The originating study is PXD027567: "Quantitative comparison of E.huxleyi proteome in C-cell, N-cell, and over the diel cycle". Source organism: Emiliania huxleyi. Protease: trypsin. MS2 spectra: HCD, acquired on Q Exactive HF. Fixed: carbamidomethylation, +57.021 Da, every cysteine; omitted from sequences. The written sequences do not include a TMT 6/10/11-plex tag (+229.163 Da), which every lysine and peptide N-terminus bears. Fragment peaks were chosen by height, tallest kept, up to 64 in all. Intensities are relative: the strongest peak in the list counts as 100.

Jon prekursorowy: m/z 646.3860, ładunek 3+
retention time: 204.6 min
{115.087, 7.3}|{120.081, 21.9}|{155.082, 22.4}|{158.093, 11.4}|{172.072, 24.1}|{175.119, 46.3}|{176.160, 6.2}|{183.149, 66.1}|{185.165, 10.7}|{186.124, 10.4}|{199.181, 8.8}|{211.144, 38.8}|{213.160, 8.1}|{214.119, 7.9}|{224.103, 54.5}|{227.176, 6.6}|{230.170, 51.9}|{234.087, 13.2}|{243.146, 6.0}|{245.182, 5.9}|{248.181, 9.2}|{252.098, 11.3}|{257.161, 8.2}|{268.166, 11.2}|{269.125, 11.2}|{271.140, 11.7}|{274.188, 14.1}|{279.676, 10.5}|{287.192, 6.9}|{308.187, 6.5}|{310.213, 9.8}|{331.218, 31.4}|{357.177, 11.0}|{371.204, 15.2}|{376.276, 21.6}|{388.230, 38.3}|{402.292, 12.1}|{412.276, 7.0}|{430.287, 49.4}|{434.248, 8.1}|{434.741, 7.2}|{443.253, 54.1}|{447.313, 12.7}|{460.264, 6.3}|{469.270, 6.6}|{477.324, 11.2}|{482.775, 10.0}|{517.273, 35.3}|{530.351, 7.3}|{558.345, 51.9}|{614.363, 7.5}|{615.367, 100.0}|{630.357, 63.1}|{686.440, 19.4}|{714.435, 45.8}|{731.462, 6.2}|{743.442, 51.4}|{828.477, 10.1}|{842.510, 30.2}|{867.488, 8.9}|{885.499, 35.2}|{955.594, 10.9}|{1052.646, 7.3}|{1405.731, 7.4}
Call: TVQGVNGPLVILENVR (confidence 99%)
Chemical formula: C83[13C]4H150N23[15N]O25 | Calculated monoisotopic mass: 1936.1309 Da | Mass error: +2.7 ppm | Intensity explained: 76% | Backbone bonds with an ion: 15 of 15 | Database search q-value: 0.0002 | Protein: Vacuolar proton pump subunit B (ATPVB, R1ESF0) | Order not shown by the fragments: none
Peak assignments:
m/z 175.119: y1 +R
m/z 274.188: y2 +V
m/z 388.230: y3 +N
m/z 517.273: y4 +E
m/z 630.357: y5 +L
m/z 743.442: y6 +I
m/z 842.510: y7 +V
m/z 955.594: y8 +L
m/z 1052.646: y9 +P
m/z 331.218: b1 +T
m/z 430.287: b2 +V
m/z 558.345: b3 +Q
m/z 615.367: b4 +G
m/z 714.435: b5 +V
m/z 828.477: b6 +N
m/z 885.499: b7 +G
m/z 158.093: y1-NH3
m/z 257.161: y2-NH3
m/z 371.204: y3-NH3
m/z 412.276: b2-H2O
m/z 867.488: b7-H2O
m/z 402.292: a2
m/z 530.351: a3
m/z 686.440: a5
m/z 155.082: int. GP
m/z 172.072: int. NG
m/z 183.149: int. PL-CO
m/z 185.165: int. LV-CO
m/z 186.124: int. VN-CO
m/z 199.181: int. IL-CO
m/z 211.144: int. PL
m/z 213.160: int. LV
m/z 214.119: int. VN
m/z 227.176: int. IL
m/z 268.166: int. GPL
m/z 269.125: int. NGP
m/z 271.140: int. GVN
m/z 310.213: int. PLV
m/z 357.177: int. LEN
m/z 230.170: tag ion